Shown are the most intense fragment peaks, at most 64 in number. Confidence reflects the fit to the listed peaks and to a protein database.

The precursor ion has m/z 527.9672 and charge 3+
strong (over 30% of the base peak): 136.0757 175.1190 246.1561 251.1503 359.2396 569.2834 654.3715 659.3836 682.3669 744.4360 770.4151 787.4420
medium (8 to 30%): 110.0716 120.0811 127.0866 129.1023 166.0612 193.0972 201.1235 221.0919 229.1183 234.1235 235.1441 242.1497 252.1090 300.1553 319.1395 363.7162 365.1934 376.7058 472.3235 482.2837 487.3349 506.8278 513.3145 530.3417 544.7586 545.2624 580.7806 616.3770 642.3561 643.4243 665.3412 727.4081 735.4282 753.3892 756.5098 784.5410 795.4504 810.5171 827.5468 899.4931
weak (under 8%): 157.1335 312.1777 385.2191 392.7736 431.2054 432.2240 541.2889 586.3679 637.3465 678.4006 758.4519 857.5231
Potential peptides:
- IHNFGLIQEK(+43.01)LAR | highly likely, 90%
Formula: C71H116N22O19
Calculated mass: 1580.8787 Da
Mass error: +0.7 ppm
Intensity explained: 52%
Backbone bonds with an ion: 10 of 12
Source protein: Very long-chain specific acyl-CoA dehydrogenase, mitochondrial (ACADVL, P49748)
Observed mass: 1580.880 Da
Residues the ladder does not order: I1-H2, F4-G5
What each peak is: 110.0716: imm(H), 120.0811: imm(F), 175.1190: y1+, 242.1497: internal IQ, 246.1561: y2+, 251.1503: b2+, 252.1090: internal HN, 319.1395: internal NFG, 359.2396: y3+, 365.1934: b3+, 385.2191: y6-H2O++, 432.2240: internal NFGL, 513.3145: y4-NH3+, 530.3417: y4+, 541.2889: a5+, 569.2834: b5+, 642.3561: y5-NH3+, 654.3715: a6+, 659.3836: y5+, 665.3412: b6-NH3+, 682.3669: b6+, 770.4151: y6-NH3+, 787.4420: y6+, 795.4504: b7+

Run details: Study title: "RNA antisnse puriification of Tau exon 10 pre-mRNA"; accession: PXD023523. Source organism: Homo sapiens. Sample details: strain: SH-SY5Y; material: cells; genotype: stably expressing Tau minigene; treatment: GAPDH mRNA probe pull-down (control); extract: RNA antisense purification after UV crosslinking. Proteins were proteolysed with trypsin. The instrument was Q Exactive HF, and the fragmentation method was HCD.